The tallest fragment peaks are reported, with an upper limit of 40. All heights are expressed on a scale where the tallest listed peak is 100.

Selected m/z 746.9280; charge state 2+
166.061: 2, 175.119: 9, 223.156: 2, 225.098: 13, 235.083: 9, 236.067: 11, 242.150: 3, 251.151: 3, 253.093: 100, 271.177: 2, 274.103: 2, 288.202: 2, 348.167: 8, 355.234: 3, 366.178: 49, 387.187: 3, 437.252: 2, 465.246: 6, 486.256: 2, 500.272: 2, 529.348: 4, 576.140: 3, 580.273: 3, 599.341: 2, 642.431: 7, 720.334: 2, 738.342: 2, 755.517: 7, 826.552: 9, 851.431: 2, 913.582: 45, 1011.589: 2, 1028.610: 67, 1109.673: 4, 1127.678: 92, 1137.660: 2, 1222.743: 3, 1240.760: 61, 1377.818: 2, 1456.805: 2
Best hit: DHLVDSAILQILR
Est. probability: 0.99
Theoretical neutral mass: 1491.8409 Da | Precursor error: +0.3 ppm | Share of listed intensity explained: 95% | Backbone bonds with an ion: 11 of 12 | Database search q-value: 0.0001 | Source protein: NADH dehydrogenase [ubiquinone] 1 beta subcomplex subunit 10 (g.16703, A0A1B6FQ70) | Location: 76-88
Matched peaks: y_1 (175.119) | y_2 (288.202) | y_4 (529.348) | y_5 (642.431) | y_6 (755.517) | y_7 (826.552) | y_8 (913.582) | y_9 (1028.610) | y_10 (1127.678) | y_11 (1240.760) | y_12 (1377.818) | b_2 (253.093) | b_3 (366.178) | b_4 (465.246) | b_5 (580.273) | b_7 (738.342) | b_8 (851.431) | y_2-NH3 (271.177) | y_9-NH3 (1011.589) | y_10-H2O (1109.673) | y_11-H2O (1222.743) | b_2-H2O (235.083) | b_3-H2O (348.167) | b_7-H2O (720.334) | a_2 (225.098) | a_4 (437.252) | int. HL-CO (223.156) | int. LQ (242.150) | int. HL (251.151) | int. DSA (274.103) | int. ILQ (355.234) | int. DSAI (387.187)

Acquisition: Conditions of this sample: organism: Cuerna striata; material: spermatostyles (pooled from several males); extract: SDS-PAGE gel slice, in-gel tryptic digest; fraction: gel slice 3. Protein cleavage by trypsin. What were the spectra measured on? Orbitrap Fusion Lumos.